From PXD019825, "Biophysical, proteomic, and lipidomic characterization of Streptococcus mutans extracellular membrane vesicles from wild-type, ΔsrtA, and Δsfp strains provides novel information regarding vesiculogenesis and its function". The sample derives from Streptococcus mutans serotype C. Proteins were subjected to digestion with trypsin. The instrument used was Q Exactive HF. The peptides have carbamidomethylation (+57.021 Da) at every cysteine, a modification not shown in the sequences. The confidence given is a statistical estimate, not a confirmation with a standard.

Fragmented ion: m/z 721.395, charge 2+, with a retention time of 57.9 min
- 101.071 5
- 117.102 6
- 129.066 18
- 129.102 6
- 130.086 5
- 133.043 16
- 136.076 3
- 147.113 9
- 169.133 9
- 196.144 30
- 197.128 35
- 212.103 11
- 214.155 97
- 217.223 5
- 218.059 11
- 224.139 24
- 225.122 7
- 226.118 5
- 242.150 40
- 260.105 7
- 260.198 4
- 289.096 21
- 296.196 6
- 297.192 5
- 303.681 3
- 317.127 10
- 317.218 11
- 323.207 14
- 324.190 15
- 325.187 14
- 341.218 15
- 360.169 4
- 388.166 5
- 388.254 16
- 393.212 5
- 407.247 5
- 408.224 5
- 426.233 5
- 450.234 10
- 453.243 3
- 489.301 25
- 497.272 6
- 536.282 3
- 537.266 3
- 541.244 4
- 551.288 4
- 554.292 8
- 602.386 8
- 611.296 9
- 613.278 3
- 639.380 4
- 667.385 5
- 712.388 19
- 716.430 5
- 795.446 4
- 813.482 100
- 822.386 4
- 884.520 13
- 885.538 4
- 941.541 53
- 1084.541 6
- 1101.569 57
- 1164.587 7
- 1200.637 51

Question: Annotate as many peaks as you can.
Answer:
m/z 147.113: y1+
m/z 260.198: y2+
m/z 317.218: y3+
m/z 388.254: y4+
m/z 489.301: y5+
m/z 602.386: y6+
m/z 716.430: y7+
m/z 813.482: y8+
m/z 407.247: y8++
m/z 884.520: y9+
m/z 941.541: y10+
m/z 1101.569: y11+
m/z 551.288: y11++
m/z 1200.637: y12+
m/z 242.150: b2+
m/z 341.218: b3+
m/z 129.102: y1-H2O+
m/z 130.086: y1-NH3+
m/z 1084.541: y11-NH3+
m/z 224.139: b2-H2O+
m/z 225.122: b2-NH3+
m/z 323.207: b3-H2O+
m/z 324.190: b3-NH3+
m/z 541.244: b5-NH3+
m/z 611.296: b6-H2O+
m/z 822.386: b8-H2O+
m/z 1164.587: b12-H2O+
m/z 101.071: a1+
m/z 214.155: a2+
m/z 712.388: prec-H2O++
m/z 129.066: internal GA
m/z 212.103: internal PN
m/z 218.059: internal CG
m/z 226.118: internal GAP
m/z 260.105: internal VC
m/z 289.096: internal CGA
m/z 317.127: internal VCG
m/z 325.187: internal PNI
m/z 388.166: internal VCGA
m/z 426.233: internal PNIT
m/z 497.272: internal PNITA
m/z 554.292: internal PNITAG
m/z 133.043: imm. C(cam)

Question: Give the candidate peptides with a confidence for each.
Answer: QIVCGAPNITAGIK [99%]

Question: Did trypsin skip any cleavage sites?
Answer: There are none.

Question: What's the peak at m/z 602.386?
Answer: The ion y6+ gives the peak at m/z 602.386; it corresponds to the last 6 residues (ITAGIK), charge 1+.